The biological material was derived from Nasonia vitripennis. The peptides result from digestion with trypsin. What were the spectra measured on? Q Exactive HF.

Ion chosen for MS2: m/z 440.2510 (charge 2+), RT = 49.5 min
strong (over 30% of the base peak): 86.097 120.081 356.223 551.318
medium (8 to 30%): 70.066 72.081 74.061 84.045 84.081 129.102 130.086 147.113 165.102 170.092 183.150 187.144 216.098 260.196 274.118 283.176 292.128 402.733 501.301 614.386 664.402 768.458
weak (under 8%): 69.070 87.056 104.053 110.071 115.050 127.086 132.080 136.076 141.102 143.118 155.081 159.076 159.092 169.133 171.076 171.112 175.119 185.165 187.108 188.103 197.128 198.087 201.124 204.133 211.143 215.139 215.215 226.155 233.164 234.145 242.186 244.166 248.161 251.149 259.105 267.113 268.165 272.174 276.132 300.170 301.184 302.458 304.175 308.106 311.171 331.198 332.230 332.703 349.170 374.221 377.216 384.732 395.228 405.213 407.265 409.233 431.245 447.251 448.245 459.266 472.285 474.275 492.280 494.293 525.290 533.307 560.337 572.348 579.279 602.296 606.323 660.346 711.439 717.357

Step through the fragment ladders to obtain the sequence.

The precursor sits at m/z 440.2510 with charge 2+, so the neutral mass is 878.487 Da.

In the y series, reading runs from the C-terminus and begins at water plus a proton (19.018):
y1 147.113: +128.095 = K
y2 260.196: +113.083 = L/I
y3 407.265: +147.069 = F
y4 494.293: +87.028 = S
y5 551.318: +57.025 = G
y6 664.402: +113.084 = L/I
Gap from the last y ion to MH+: 215.09 = perhaps N + T, or Q + S (order unknown)

We read the b series from the N-terminus, starting from a proton (1.007):
b? 115.050: +114.043 = possibly N, or G + G
b? 216.098: +101.048 = T

Combined: {114.043}TLGSFLK. These steps give only the mass of each gap. Any L could be I.

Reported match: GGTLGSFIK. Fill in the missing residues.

GG accounts for the 114.043 gap (calc. 114.043).
Whole peptide: calculated 878.486 Da, measured 878.487.

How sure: secure, 99%
Fragment assignments: 147.113 is y1; 260.196 is y2; 407.265 is y3; 494.293 is y4; 551.318 is y5; 664.402 is y6; 332.703 is y6^2+; 115.050 is b2; 216.098 is b3; 129.102 is y1-18; 130.086 is y1-17; 242.186 is y2-18; 533.307 is y5-18; 374.221 is y7-18^2+; 402.733 is y8-18^2+; 198.087 is b3-18; 311.171 is b4-18; 602.296 is b7-18; 87.056 is a2; 188.103 is a3; 431.245 is precursor-18^2+; 143.118 is int(LG-28); 159.076 is int(GT); 171.112 is int(LG); 187.144 is int(TL-28); 197.128 is int(TL-18); 215.139 is int(TL); 274.118 is int(GSF-18); 292.128 is int(GSF); 405.213 is int(LGSF); 74.061 is immonium T; 84.081 is immonium K-17; 86.097 is immonium L/I; 120.081 is immonium F